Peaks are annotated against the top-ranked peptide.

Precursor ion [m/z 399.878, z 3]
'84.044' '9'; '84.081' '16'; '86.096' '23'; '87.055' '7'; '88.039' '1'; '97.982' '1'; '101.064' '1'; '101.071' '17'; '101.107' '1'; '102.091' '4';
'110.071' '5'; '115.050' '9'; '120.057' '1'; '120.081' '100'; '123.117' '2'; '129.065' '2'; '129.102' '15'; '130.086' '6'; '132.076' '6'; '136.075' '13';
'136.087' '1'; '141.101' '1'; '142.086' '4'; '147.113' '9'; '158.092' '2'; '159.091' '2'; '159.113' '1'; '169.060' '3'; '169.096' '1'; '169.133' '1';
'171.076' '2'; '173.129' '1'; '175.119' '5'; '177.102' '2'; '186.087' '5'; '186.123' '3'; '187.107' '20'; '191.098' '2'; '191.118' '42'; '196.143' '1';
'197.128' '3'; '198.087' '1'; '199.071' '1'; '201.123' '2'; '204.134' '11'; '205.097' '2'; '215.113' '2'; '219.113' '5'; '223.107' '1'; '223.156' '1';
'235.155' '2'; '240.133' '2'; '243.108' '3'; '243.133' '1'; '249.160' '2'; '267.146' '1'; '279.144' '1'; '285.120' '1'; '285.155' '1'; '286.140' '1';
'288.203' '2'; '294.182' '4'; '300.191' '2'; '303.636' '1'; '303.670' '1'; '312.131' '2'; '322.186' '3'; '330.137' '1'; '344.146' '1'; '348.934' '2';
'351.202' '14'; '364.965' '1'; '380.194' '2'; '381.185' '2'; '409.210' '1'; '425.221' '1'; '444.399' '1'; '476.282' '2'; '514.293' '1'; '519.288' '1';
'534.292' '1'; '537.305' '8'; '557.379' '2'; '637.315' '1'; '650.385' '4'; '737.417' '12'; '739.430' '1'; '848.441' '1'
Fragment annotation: 84.044 = imm Q-NH3, 84.081 = imm K-NH3, 86.096 = imm L/I, 87.055 = internal GG-CO, 101.071 = imm Q, 101.107 = imm K, 115.050 = internal GG, 120.081 = imm F, 129.102 = y1-H2O, 130.086 = y1-NH3, 147.113 = y1, 158.092 = internal GQ-CO, 173.129 = internal SL-CO, 177.102 = internal FG-CO, 186.087 = internal GQ, 186.123 = y2-H2O, 187.107 = y2-NH3, 191.118 = a2, 201.123 = internal SL, 204.134 = y2, 205.097 = internal FG, 219.113 = b2, 243.108 = internal GGQ, 300.191 = internal LK(+58.01), 351.202 = y3, 519.288 = y4-H2O, 534.292 = internal SLK(+58.01)F, 537.305 = y4, 650.385 = y5, 737.417 = y6
Suggested sequence: AFGGQSLK(+58.01)FGK
Estimated confidence: 75%
Could also be: other, 25%

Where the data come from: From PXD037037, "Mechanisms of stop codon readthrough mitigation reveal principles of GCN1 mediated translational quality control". Species listed for the study: Caenorhabditis elegans and Homo sapiens. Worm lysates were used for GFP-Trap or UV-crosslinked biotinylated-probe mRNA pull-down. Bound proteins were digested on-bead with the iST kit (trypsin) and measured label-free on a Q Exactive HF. Proteolysis: trypsin. MS instrument: Q Exactive HF | fragmentation: HCD.